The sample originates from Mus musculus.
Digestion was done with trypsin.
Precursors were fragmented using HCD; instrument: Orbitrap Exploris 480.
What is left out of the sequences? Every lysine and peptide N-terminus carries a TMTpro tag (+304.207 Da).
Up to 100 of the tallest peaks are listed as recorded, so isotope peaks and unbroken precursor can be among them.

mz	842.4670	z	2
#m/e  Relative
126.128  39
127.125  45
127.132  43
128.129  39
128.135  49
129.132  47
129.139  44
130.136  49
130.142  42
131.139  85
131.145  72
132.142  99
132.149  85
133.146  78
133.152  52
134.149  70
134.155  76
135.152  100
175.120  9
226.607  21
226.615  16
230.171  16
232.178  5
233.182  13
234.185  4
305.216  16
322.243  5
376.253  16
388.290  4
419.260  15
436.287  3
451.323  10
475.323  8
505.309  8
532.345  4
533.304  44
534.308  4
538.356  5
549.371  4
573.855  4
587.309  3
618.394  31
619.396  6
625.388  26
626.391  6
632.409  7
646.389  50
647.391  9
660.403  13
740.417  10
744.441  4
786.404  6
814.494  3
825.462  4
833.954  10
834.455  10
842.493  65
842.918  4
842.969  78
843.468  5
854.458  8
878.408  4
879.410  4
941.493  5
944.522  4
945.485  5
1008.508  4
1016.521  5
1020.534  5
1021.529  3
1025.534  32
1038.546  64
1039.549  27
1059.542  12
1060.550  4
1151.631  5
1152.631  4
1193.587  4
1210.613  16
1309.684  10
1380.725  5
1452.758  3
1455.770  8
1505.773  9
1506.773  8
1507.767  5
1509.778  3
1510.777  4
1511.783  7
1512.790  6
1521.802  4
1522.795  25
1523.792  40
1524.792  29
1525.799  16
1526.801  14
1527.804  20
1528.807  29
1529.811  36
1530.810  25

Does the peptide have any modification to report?
No, none.

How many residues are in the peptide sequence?
Residues: 10.

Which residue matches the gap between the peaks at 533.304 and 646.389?
The gap comes to 113.085. The residue that fits is leucine or isoleucine (L/I), residue mass 113.084.

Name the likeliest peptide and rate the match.
NNLPSNDSSK
Certainty: 99%

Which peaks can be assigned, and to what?
126.128 (reporter ion), 127.125 (reporter ion), 127.132 (reporter ion), 128.129 (reporter ion), 128.135 (reporter ion), 129.132 (reporter ion), 129.139 (reporter ion), 130.136 (reporter ion), 130.142 (reporter ion), 131.139 (reporter ion), 131.145 (reporter ion), 132.142 (reporter ion), 132.149 (reporter ion), 133.146 (reporter ion), 133.152 (reporter ion), 134.149 (reporter ion), 134.155 (reporter ion), 135.152 (reporter ion), 305.216 (whole tag), 419.260 (b1), 451.323 (y1), 505.309 (a2), 533.304 (b2), 534.308 (b2+i), 538.356 (y2), 618.394 (a3), 619.396 (a3+i), 625.388 (y3), 626.391 (y3+i), 646.389 (b3), 647.391 (b3+i), 740.417 (y4), 833.954 (p-NH3²⁺), 834.455 (p-NH3²⁺+i), 854.458 (y5), 941.493 (y6), 944.522 (b6), 1020.534 (y7-H2O), 1021.529 (y7-H2O+i), 1038.546 (y7), 1039.549 (y7+i), 1059.542 (b7), 1060.550 (b7+i), 1151.631 (y8), 1152.631 (y8+i)

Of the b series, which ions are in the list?
b1, b2, b3, b6 and b7.

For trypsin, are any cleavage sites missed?
Zero.

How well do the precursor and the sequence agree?
The m/z should be 842.4615 in theory, so the error is +6.5 ppm.